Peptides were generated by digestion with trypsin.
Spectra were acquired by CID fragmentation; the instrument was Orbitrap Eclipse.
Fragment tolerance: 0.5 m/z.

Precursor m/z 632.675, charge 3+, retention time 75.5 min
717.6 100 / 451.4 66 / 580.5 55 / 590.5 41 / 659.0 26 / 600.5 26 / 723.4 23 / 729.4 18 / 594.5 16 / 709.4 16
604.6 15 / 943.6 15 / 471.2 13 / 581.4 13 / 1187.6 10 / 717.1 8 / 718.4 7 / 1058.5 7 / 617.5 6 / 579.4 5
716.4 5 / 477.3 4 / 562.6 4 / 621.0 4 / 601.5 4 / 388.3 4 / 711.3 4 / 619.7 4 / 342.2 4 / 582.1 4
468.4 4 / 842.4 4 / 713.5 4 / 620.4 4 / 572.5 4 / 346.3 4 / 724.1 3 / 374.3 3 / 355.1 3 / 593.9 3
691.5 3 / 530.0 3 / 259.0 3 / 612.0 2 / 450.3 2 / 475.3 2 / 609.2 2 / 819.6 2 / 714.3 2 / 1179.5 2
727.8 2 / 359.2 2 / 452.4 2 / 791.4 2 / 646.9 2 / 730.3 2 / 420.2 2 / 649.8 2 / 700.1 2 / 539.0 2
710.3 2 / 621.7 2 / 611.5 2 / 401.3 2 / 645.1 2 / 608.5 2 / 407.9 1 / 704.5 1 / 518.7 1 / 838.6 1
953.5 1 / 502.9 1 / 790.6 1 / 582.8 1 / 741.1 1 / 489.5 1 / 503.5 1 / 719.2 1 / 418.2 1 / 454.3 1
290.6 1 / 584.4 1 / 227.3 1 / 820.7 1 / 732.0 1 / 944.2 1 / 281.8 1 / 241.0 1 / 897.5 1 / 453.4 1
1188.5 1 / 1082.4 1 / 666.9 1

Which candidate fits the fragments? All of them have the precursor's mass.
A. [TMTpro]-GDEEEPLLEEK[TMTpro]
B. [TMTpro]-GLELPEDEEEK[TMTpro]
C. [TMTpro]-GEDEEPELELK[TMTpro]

[TMTpro]-GLELPEDEEEK[TMTpro], labeled B. b and y ions matched: 10 for A, 19 for B and 3 for C.

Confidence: 0.99
Annotated peaks: y1 (451.4) | y2 (580.5) | y3 (709.4) | y5++ (477.3) | y7 (1179.5) | y7++ (590.5) | y8++ (646.9) | y9++ (711.3) | b2 (475.3) | b3 (604.6) | b4 (717.6) | b6 (943.6) | b7 (1058.5) | b7++ (530.0) | b8 (1187.6) | b8++ (594.5) | b9++ (659.0) | b10++ (723.4) | y3-H2O (691.5) | y1 13C (452.4) | y2 13C (581.4) | y3 13C (710.3) | b4 13C (718.4) | b8 13C (1188.5)